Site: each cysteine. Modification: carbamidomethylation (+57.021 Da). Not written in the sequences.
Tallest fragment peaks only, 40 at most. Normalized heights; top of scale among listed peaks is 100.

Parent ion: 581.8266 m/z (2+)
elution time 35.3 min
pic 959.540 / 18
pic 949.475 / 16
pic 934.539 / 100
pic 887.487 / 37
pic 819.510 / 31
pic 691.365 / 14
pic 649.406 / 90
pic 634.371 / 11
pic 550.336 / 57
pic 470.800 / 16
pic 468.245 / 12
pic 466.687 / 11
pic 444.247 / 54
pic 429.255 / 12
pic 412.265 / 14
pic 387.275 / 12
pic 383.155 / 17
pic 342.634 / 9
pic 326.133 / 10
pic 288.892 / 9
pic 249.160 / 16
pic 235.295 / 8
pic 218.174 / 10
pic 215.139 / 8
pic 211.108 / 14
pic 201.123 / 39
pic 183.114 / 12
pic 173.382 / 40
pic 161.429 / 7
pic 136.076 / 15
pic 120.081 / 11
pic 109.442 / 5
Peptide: EVDGIVYVLR
Estimated confidence: confident
Mods: none
Theoretical neutral mass: 1161.6394 Da
Backbone bonds with an ion: 5 of 9
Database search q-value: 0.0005
Protein: Ribosome-binding ATPase YchF (ychF, A0A0D8FXZ4)
Location: 95-104
Taxon: Ferrimicrobium acidiphilum
Precursor neutral mass: 1161.639 Da
Peak identities: imm(Y) (136.076), a2+ (201.123), b2-H2O+ (211.108), b3-H2O+ (326.133), b4-H2O+ (383.155), y3+ (387.275), y4+ (550.336), y5+ (649.406), y7+ (819.510), y8+ (934.539)

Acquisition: The specimen is from Ferrimicrobium acidiphilum DSM 19497. Conditions of this sample: strain: DSM 19497; material: cells. Protease used: trypsin. Instrument and fragmentation method: Orbitrap Fusion, HCD.